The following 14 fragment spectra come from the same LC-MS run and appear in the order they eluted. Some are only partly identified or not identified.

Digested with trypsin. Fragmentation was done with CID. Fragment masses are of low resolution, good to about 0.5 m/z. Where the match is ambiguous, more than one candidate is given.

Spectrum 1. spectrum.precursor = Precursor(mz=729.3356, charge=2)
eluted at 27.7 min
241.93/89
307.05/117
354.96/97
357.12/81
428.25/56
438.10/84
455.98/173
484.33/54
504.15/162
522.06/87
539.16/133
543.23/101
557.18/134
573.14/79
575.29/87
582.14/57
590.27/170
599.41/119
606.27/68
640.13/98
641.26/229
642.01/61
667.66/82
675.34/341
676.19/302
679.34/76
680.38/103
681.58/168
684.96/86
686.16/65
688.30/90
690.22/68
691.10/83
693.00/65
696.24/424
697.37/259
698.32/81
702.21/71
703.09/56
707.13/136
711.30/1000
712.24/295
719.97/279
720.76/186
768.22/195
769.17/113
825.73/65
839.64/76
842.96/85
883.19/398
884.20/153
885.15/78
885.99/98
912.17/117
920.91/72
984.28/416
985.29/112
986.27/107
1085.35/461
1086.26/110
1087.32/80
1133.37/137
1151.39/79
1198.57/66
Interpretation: TGTLTTN(deam)QM(ox)SVC(cam)K (prob. 0.90); or TGTLTTNQ(deam)M(ox)SVC(cam)K (prob. 0.05)
Modifications: deamidation on N7, oxidation on M9 and carbamidomethylation on C12 | Calculated monoisotopic mass: 1456.6538 Da
Fragment assignments (top candidate):
1085.35	y9
984.28	y8
883.19	y7
768.22	y6
884.20	y7 13C
1133.37	b11-H2O
557.18	b6-H2O
307.05	y2
769.17	y6 13C
985.29	y8 13C
1086.26	y9 13C
543.23	y9^2
640.13	y5
241.93	b3-H2O
575.29	b6
1151.39	b11
690.22	b7
1198.57	y10

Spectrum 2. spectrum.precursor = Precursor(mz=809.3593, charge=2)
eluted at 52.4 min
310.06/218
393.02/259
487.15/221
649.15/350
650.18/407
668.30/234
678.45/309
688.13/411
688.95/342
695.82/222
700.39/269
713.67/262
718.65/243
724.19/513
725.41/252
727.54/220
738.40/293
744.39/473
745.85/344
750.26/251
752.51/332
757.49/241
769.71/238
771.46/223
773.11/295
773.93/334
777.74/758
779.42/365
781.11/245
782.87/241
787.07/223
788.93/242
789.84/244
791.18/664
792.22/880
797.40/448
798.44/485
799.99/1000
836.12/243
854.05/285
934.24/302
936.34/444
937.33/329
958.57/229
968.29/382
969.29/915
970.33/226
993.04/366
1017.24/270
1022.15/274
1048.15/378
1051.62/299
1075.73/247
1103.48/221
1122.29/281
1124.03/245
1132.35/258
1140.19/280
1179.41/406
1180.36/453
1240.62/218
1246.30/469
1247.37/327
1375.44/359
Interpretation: LEENYNMN(deam)DALYK (prob. 0.70); or LEENYN(deam)MNDALYK (prob. 0.15); or LEEN(deam)YNMNDALYK (prob. 0.05)
Fragment assignments (top candidate):
799.99	parent-H2O^2
969.29	y8
724.19	y6
1246.30	y10
688.13	y11^2
1375.44	y11
649.15	b5
1247.37	y10 13C
1132.35	y9
970.33	y8 13C
310.06	y2

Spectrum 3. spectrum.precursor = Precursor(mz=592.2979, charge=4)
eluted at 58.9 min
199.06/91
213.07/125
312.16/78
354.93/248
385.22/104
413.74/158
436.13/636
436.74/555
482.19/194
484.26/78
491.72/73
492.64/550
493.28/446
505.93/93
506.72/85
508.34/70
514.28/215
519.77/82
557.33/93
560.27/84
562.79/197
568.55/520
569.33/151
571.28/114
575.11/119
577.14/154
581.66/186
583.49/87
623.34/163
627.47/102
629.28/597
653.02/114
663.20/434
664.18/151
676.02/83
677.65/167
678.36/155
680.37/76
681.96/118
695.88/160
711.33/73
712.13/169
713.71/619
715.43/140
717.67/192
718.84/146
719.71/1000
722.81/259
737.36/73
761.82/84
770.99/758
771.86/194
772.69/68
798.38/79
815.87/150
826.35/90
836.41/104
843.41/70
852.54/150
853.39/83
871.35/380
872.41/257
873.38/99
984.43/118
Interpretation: RLETYYN(deam)ATEPVISFYDKR (prob. 0.90)
Modifications: deamidation on N7 | Calculated monoisotopic mass: 2365.1590 Da
Fragment assignments:
719.71	b12^2
770.99	y13^2
713.71	y12^2
663.20	b5
514.28	y8^2 or y13^3
482.19	b4-H2O
413.74	b6^2
664.18	b5 13C
852.54	y14^2
984.43	y16^2 or a8
627.47	y10^2
557.33	b9^2
826.35	b6
737.36	y18^3
843.41	y14-H2O^2

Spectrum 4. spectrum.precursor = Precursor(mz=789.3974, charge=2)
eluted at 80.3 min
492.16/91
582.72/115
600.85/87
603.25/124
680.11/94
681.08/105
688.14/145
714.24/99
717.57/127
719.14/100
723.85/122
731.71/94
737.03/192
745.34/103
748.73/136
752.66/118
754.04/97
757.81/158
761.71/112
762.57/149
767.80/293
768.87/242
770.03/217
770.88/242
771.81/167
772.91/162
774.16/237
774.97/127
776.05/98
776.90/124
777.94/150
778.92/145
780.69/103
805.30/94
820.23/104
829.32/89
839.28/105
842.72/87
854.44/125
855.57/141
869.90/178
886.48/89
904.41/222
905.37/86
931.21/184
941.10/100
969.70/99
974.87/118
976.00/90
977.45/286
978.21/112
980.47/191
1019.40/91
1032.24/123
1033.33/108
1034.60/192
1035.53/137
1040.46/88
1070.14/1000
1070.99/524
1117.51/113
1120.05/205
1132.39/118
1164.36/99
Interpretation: VVESMQSTLDAEIR (prob. 0.35); or DIDGLSATMKEQ(deam)LR (prob. 0.10)
Fragment assignments (top candidate):
904.41	y8
603.25	y5
780.69	parent-H2O^2
905.37	y8 13C

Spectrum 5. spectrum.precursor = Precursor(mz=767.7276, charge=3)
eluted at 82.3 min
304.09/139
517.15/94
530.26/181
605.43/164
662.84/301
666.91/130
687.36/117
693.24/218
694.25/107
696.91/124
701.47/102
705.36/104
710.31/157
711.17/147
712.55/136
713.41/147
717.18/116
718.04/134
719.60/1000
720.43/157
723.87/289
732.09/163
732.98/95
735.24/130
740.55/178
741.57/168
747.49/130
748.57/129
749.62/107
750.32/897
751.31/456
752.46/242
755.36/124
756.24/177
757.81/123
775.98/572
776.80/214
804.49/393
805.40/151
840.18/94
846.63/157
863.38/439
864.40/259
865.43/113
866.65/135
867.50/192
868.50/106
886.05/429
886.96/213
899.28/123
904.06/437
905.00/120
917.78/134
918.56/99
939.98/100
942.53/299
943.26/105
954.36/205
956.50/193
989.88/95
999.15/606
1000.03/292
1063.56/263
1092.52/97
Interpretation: VSWRPPADDGGADILGYILER as its M+1 isotope (prob. 0.85)
Modifications: none | Calculated monoisotopic mass: 2299.1597 Da
Fragment assignments:
719.60	b14^2
750.32	y6
999.15	b19^2
775.98	b15^2
751.31	y6 13C
863.38	y7
886.05	b17^2
804.49	b16^2
662.84	b13^2
942.53	b18^2
1063.56	b20^2
864.40	y7 13C
693.24	y5
530.26	y4
605.43	b12^2
304.09	y2
694.25	y5 13C
705.36	b6-H2O or y19^3

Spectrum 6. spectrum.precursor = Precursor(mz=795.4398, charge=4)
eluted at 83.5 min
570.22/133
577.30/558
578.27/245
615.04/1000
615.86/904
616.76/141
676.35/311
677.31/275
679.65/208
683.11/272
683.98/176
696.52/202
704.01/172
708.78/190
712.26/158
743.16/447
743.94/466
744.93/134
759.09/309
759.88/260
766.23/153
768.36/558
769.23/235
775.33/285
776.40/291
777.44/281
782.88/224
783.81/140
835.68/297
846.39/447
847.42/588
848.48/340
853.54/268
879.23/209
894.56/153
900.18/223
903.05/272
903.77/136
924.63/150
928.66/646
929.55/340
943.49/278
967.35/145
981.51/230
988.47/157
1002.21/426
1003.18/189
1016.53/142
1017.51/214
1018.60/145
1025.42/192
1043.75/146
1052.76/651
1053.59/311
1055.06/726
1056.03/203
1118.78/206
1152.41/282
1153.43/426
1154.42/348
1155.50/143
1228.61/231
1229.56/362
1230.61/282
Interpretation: DPHLHIPMYLLLGNLAFVDALLSSSVTLK as its M+1 isotope (prob. 0.35)
Fragment assignments:
1229.56	b22^2
900.18	b16^2
924.63	y18^2

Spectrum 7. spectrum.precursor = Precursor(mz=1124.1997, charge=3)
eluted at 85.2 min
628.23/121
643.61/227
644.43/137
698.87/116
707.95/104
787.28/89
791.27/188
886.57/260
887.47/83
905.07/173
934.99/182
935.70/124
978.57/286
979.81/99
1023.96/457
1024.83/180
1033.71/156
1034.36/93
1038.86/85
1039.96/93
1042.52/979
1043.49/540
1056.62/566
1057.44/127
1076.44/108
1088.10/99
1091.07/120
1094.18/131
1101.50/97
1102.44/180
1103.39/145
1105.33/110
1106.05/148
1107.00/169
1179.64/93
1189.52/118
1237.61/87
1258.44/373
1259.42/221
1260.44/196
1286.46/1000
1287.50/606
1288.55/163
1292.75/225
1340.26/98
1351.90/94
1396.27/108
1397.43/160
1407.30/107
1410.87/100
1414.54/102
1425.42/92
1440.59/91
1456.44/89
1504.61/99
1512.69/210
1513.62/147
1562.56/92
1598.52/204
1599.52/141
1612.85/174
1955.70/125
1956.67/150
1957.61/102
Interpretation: FILDGWHEMEPENPLFQPSPSMN(deam)NLVAQK as its M+1 isotope (prob. 0.85)
Modifications: deamidation on N23 | Calculated monoisotopic mass: 3368.5846 Da
Fragment assignments:
1286.46	y12
1042.52	b17^2
1287.50	y12 13C
1056.62	y19^2
1258.44	b10
978.57	b16^2
886.57	y16^2
1259.42	b10 13C
1512.69	b26^2
1598.52	b13
1102.44	y10
905.07	b15^2
1956.67	b16 13C
1103.39	y10 13C
1599.52	b13 13C
1955.70	b16
1091.07	b18^2
1189.52	y11
707.95	y13^2
1414.54	y13
787.28	y7

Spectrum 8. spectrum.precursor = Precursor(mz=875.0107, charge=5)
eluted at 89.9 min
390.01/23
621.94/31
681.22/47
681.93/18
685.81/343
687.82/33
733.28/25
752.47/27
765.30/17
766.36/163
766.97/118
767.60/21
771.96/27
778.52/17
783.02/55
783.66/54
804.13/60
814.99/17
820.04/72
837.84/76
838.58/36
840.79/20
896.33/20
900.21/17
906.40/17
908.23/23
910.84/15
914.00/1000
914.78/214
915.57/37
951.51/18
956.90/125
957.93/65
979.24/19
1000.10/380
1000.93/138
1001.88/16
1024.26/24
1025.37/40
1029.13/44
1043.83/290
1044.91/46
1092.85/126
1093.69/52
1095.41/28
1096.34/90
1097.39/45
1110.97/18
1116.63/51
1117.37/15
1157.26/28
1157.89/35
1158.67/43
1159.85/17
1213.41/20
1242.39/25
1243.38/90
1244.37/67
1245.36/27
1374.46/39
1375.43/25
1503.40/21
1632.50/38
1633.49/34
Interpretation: LN(deam)EIDFYEAFMEEPMTIPDKPNSEEEIVSFVEEHRR (prob. 0.80)
Fragment assignments:
914.00	y23^3
1000.10	y25^3
1043.83	y26^3
766.36	y19^3
1092.85	y27^3
956.90	y24^3
1243.38	b10
1096.34	b9
1244.37	b10 13C
1097.39	b9 13C
1158.67	y9
1025.37	b8
1374.46	b11
1632.50	b13
1633.49	b13 13C
733.28	b6
1375.43	b11 13C
1159.85	y9 13C

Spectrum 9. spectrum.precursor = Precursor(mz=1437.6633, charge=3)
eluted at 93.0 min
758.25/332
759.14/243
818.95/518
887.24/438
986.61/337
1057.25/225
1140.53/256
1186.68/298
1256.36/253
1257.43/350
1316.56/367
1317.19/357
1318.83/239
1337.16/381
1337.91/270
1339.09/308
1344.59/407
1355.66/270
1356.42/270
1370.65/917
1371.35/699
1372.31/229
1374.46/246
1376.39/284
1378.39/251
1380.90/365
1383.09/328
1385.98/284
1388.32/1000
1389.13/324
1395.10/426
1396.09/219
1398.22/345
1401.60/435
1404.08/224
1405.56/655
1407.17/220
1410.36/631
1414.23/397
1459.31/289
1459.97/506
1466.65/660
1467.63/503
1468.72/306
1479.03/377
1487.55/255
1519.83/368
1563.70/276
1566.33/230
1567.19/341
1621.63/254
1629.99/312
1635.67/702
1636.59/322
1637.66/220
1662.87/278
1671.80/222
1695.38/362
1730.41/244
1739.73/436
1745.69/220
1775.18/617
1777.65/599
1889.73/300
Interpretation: EM(ox)QENDASMQNVVFDYLHATAFQGTPLAQ(deam)AVEGPSENVR (prob. 0.45); or EM(ox)QENDASMQNVVFDYLHATAFQGTPLAQAVEGPSENVR as its M+1 isotope (prob. 0.15); or EM(ox)QENDASMQNVVFDYLHATAFQ(deam)GTPLAQAVEGPSENVR (prob. 0.05); or EMQENDASM(ox)QNVVFDYLHATAFQGTPLAQ(deam)AVEGPSENVR (prob. 0.05)
Fragment assignments (top candidate):
1370.65	y13
1410.36	y26^2
1775.18	y33^2
1777.65	b32^2
1459.97	y27^2
887.24	y8
1739.73	y32^2
1257.43	y12
986.61	y19^2 or y9
758.25	y7
1186.68	y11
1376.39	b12-NH3
1563.70	b28^2
1730.41	y32-H2O^2
1566.33	y29^2
1057.25	y10

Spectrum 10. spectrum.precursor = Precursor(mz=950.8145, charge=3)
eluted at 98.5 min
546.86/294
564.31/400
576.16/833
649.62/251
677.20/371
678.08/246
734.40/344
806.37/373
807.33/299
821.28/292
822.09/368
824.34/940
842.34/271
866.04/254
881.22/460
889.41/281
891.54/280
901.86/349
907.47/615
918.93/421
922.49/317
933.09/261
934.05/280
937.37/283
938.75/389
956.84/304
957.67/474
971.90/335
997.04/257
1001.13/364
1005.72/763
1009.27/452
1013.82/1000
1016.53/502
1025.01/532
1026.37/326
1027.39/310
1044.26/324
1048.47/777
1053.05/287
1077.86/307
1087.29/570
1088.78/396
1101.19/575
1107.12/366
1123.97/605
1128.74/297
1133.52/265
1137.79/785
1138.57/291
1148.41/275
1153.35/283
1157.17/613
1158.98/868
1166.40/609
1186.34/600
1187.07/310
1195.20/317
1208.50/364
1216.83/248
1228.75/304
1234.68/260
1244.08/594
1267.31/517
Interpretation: LFENQLSGPESIVNIGDVLFTGTADGR as its M+1 isotope (prob. 0.90)
Modifications: none | Calculated monoisotopic mass: 2848.4243 Da
Fragment assignments:
1013.82	b19^2
824.34	y8
576.16	y6
1137.79	b21^2
907.47	b17^2
1166.40	b22^2
1087.29	b20^2
677.20	y7
1208.50	y12
956.84	b18^2
1128.74	b21-H2O^2
821.28	b15^2
1053.05	y21^2
937.37	y9
889.41	b8
1133.52	y11-H2O
1216.83	b23^2

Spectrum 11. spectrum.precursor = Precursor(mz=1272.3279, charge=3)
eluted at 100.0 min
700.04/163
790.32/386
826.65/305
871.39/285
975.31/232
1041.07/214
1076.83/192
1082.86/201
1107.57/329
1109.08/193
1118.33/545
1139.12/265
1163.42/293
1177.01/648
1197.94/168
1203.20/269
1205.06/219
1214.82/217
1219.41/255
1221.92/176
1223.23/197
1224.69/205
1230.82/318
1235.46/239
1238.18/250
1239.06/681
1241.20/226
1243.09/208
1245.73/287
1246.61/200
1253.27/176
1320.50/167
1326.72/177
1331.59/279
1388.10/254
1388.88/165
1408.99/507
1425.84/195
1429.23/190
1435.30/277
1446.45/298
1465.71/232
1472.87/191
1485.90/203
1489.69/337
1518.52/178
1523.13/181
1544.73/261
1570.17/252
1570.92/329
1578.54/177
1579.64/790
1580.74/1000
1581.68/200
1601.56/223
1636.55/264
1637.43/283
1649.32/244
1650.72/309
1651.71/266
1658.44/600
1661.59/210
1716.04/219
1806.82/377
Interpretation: VWVN(deam)GN(deam)KPGFIQFLGETQFAPGQWAGIVLDEPIGK (prob. 0.30); or VWVNGNKPGFIQFLGETQ(deam)FAPGQWAGIVLDEPIGK as its M+1 isotope (prob. 0.20); or VWVN(deam)GNKPGFIQ(deam)FLGETQFAPGQWAGIVLDEPIGK (prob. 0.10)
Fragment assignments (top candidate):
1579.64	y15
1658.44	y31^2
1118.33	b20^2
790.32	y15^2
1806.82	b33^2
1489.69	b13
1650.72	y16
1163.42	y22^2
1651.71	y16 13C
1388.10	b25^2
1570.17	b29-H2O^2
1465.71	y14-NH3
1716.04	y32^2
1082.86	b19^2
1425.84	y13
1523.13	b28^2

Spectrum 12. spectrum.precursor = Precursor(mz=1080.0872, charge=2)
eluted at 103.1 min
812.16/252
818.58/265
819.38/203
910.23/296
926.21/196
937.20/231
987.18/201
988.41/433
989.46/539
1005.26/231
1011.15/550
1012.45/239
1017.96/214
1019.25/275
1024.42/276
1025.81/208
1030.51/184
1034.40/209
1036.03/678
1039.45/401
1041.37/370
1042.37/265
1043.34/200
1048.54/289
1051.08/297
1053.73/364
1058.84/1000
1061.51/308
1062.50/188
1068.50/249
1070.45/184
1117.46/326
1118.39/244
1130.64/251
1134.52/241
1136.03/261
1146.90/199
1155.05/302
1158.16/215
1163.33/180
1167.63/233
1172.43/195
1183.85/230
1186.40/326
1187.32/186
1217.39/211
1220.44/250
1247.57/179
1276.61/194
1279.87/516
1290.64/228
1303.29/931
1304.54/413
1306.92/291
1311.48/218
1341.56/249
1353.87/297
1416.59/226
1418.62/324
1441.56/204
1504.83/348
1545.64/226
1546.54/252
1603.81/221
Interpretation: ELTLRELWEGLTVDDIKK as its M+1 isotope (prob. 0.45)
Fragment assignments:
1303.29	y11
988.41	y9
1041.37	b8
1117.46	y10
1024.42	b8-NH3
1042.37	b8 13C
1546.54	y13 13C
1118.39	y10 13C
1416.59	y12
1545.64	y13
1441.56	b12
1070.45	parent-H2O^2

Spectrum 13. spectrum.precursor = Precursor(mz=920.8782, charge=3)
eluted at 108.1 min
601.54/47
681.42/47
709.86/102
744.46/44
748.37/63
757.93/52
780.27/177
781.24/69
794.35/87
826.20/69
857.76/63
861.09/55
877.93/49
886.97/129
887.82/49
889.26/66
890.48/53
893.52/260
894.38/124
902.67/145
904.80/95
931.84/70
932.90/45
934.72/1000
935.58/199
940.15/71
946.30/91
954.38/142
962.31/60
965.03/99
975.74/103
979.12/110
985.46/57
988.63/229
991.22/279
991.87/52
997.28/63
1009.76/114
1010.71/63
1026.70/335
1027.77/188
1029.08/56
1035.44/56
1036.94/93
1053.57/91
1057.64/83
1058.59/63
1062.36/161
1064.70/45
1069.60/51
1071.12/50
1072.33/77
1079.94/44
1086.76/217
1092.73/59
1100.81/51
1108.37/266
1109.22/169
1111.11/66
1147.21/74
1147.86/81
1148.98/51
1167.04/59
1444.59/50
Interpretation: IAVALAVAAIPEGLPAVITTCLALGTRR (prob. 0.60)
Fragment assignments:
934.72	y18^2
1026.70	y20^2
991.22	y19^2
893.52	b10
780.27	b9
1062.36	y21^2
894.38	b10 13C
979.12	b21-H2O^2
1147.21	y23^2
781.24	b9 13C

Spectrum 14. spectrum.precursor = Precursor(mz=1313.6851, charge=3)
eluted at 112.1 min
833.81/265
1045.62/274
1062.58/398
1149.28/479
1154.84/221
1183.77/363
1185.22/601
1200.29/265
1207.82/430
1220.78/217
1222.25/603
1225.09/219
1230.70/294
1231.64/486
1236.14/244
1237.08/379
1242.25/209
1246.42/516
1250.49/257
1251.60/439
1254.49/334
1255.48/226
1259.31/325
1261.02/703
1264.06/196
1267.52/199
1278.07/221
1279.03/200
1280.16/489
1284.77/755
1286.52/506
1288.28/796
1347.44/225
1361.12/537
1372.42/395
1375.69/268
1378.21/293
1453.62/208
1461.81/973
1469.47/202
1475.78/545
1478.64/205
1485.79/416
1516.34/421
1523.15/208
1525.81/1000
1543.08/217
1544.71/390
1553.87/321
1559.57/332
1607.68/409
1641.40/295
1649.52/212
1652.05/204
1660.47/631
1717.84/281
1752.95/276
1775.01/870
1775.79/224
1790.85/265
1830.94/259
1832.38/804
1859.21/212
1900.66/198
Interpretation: no reliable match